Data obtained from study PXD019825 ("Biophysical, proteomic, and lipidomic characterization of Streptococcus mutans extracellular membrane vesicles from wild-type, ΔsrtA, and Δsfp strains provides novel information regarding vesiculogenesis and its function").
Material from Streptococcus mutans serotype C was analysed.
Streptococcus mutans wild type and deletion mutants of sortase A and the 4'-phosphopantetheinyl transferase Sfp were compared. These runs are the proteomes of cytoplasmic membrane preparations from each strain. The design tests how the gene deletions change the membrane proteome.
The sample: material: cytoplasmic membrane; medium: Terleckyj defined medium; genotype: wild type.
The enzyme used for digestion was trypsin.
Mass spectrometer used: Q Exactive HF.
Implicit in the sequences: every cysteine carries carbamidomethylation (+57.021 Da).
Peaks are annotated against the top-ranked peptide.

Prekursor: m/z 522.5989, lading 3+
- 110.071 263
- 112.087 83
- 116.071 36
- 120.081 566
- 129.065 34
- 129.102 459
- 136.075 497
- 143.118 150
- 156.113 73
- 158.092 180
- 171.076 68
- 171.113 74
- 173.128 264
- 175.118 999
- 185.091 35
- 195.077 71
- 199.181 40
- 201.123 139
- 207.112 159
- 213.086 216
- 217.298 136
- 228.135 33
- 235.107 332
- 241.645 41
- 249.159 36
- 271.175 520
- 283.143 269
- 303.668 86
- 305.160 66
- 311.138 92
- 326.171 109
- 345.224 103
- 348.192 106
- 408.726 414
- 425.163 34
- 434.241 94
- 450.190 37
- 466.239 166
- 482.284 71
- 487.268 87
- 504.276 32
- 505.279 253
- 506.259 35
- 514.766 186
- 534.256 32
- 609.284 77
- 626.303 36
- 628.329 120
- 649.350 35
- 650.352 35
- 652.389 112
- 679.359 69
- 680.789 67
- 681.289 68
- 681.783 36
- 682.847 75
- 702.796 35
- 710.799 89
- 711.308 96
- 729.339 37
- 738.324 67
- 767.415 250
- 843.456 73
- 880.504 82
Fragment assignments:
y1 +R: 175.118
y6^2: 408.726
y7^2 +D: 466.239
y8^2 +P: 514.766
y10^2 +IN: 628.329
b2 +FY: 311.138
y1-NH3: 158.092
a2: 283.143
immonium R-NH3: 112.087
immonium F: 120.081
immonium Y: 136.075
Top candidate: FYINPDGLEWRR (high)
Modified residues: none; Formula: C73H104N20O19; Theoretical neutral mass: 1564.7787 Da; Order not fixed by the main ion series: F1-Y2, I3-N4, G7-R11